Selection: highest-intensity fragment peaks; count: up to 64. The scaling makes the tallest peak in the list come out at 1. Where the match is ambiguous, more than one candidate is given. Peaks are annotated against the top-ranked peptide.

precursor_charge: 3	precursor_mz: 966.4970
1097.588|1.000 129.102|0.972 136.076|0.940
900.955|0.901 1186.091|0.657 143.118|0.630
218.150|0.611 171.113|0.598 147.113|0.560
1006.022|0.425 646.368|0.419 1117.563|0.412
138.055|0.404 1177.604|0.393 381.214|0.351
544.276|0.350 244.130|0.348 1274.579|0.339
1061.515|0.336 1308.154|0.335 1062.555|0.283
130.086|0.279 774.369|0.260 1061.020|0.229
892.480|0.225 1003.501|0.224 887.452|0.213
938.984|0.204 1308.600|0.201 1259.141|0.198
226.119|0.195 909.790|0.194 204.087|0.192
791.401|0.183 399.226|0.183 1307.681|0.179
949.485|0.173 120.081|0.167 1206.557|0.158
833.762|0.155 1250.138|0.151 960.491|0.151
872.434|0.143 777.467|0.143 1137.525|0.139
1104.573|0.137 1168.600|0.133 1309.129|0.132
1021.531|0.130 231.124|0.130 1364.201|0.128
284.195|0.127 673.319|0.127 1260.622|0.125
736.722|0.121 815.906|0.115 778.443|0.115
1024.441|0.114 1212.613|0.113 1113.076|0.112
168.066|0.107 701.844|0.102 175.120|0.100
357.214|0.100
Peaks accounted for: y1 at 147.113, y2 at 218.150, y3 at 381.214, y4 at 544.276, y5 at 673.319, y6 at 774.369, y7 at 887.452, y9 at 1097.588, y10 at 1212.613, y15(2+) at 938.984, y16(2+) at 1003.501, y17(2+) at 1061.020, y18(2+) at 1117.563, y19(2+) at 1186.091, y20(2+) at 1250.138, y22(2+) at 1364.201, y22(3+) at 909.790, b2 at 171.113, b3 at 284.195, b4 at 399.226, b7 at 777.467, b8 at 892.480, b9 at 1021.531, b15(2+) at 900.955, b16(2+) at 949.485, b17(2+) at 1006.022, b18(2+) at 1062.555, b19(2+) at 1113.076, b20(2+) at 1177.604, b21(2+) at 1259.141, y1-H2O at 129.102, y1-NH3 at 130.086, b6-H2O at 646.368, b19-NH3(2+) at 1104.573, b20-H2O(2+) at 1168.600, a2 at 143.118, precursor-H2O(3+) at 960.491, int(DK) at 244.130, int(IDK) at 357.214, immonium Y at 136.076, y17(2+) iso1 at 1061.515
Top hit: AVIDKHIDEYRTLMDPIITEYYAK - 98%
Mods: none | Chemical formula: C132H205N31O40S | Mass error: +0.4 ppm | Share of listed intensity explained: 78% | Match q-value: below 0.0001 | Observed mass: 2896.469 Da | Order taken from the database: A1-V2, Y10-M14

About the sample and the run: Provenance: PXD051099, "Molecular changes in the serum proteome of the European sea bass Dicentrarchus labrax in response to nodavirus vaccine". The sample was taken from Dicentrarchus labrax. Sample details: material: blood serum. The peptides come from proteins digested with trypsin. Run on Orbitrap Exploris 480.